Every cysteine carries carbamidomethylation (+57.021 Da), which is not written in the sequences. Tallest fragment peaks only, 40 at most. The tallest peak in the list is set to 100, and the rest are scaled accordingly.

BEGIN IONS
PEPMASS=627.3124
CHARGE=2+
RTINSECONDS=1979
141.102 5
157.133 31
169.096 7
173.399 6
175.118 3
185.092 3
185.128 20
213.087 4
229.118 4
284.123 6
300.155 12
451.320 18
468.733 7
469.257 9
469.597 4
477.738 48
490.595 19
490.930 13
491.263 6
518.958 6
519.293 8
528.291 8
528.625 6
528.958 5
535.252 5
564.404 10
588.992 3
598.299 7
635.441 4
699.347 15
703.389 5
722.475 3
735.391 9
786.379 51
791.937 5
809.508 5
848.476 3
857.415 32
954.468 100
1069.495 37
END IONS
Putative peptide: ALDPASTEFFR
Reliability: 99%
Modifications: none | Calculated monoisotopic mass: 1252.6088 Da | Mass error: +1.2 ppm | Protein match: Enolase (eno, A0A0D8FVC8) | Protein's organism: Ferrimicrobium acidiphilum | Observed mass: 1252.610 Da
Ion assignments:
int. PA-CO 141.102
a2+ 157.133
int. PA 169.096
y1+ 175.118
int. DP-CO 185.092
b2+ 185.128
int. DP 213.087
int. LD 229.118
int. DPA 284.123
b3+ 300.155
y8-H2O++ 468.733
y3+ 469.257
y8++ 477.738
y9++ 535.252
y4+ 598.299
y5+ 699.347
y6+ 786.379
y7+ 857.415
y8+ 954.468
y9+ 1069.495

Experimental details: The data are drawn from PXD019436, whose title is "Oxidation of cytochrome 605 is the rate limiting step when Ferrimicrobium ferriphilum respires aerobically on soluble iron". Material from Ferrimicrobium acidiphilum DSM 19497 was analysed. Cells lysed in 1% SDS with sonication, reduced with TCEP, alkylated with iodoacetamide, chloroform-methanol precipitated, trypsin digested, SepPak cleaned, basic reverse phase fractionated into 12 fractions; nano C18 LC on Orbitrap Fusion, DDA HCD. The sample: run type: fraction series; strain: DSM 19497; material: cells; fraction: basic reverse phase fraction 09. The proteins were cleaved with trypsin. MS instrument: Orbitrap Fusion | fragmentation: HCD.